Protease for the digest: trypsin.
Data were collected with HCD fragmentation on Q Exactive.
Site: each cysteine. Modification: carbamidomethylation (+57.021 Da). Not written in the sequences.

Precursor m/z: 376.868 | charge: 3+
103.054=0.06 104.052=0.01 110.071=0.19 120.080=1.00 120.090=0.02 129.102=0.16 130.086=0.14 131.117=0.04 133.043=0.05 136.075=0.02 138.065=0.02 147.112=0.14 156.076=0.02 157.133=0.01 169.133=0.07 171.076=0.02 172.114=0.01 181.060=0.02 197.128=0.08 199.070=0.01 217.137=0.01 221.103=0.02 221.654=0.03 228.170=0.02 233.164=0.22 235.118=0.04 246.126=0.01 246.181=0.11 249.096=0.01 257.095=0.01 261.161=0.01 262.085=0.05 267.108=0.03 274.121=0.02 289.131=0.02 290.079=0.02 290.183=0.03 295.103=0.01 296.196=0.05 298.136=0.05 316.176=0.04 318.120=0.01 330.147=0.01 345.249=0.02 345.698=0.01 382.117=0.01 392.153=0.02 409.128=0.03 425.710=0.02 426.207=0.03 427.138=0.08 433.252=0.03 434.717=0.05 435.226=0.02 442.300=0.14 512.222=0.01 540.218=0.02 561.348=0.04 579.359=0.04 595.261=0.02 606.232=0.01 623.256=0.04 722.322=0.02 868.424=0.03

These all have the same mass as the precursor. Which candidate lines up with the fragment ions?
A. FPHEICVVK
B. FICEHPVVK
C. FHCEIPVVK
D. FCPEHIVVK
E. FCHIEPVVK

Chosen: B (FICEHPVVK).

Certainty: 99%
Ion assignments: 147.112 y1 | 246.181 y2 | 345.249 y3 | 442.300 y4 | 221.654 y4^2 | 579.359 y5 | 290.183 y5^2 | 868.424 y7 | 434.717 y7^2 | 261.161 b2 | 129.102 y1-18 | 130.086 y1-17 | 228.170 y2-18 | 345.698 y6-18^2 | 425.710 y7-18^2 | 426.207 y7-17^2 | 233.164 a2 | 169.133 internal PV-28 | 197.128 internal PV | 235.118 internal HP | 246.126 internal IC-28 | 249.096 internal EH-18 | 262.085 internal CE-28 | 267.108 internal EH | 274.121 internal IC | 290.079 internal CE | 296.196 internal PVV | 409.128 internal CEH-18 | 427.138 internal CEH | 433.252 internal HPVV | 540.218 internal ICEH | 110.071 imm. H | 120.080 imm. F | 133.043 imm. C(cam)